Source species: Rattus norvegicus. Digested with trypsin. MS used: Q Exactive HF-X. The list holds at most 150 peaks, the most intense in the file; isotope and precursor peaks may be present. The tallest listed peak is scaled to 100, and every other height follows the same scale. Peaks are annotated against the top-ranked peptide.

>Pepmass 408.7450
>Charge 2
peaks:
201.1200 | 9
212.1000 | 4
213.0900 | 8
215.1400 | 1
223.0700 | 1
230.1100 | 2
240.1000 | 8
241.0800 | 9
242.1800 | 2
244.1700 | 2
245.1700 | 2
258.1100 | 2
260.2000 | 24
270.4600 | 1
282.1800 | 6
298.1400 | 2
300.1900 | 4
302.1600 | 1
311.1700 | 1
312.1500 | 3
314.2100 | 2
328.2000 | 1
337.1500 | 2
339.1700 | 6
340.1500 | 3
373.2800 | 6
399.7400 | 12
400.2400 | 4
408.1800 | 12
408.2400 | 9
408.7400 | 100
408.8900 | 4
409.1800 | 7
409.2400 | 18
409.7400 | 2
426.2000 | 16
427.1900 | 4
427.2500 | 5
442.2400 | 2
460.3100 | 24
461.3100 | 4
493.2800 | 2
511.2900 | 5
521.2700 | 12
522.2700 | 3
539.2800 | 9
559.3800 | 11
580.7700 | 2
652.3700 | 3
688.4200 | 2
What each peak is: y2+ = 260.20, y3+ = 373.28, y4+ = 460.31, y5+ = 559.38, y6+ = 688.42, b2+ = 258.11, b2-H2O+ = 240.10, b2-NH3+ = 241.08, b3-H2O+ = 339.17, b3-NH3+ = 340.15, b4-H2O+ = 426.20, b4-NH3+ = 427.19, b5-H2O+ = 539.28, b6-H2O+ = 652.37, a2+ = 230.11, parent-H2O++ = 399.74, int. VSI-H2O = 282.18, int. VSI = 300.19, parent-H2O++ 13C = 400.24, y4+ 13C = 461.31
Proposed sequence: QEVSILK [confident]
Modified residues: none
Formula: C36H65N9O12
Explained intensity: 41%
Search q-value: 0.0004
Precursor neutral mass: 815.475 Da
Peptide ends: one end was not made by the enzyme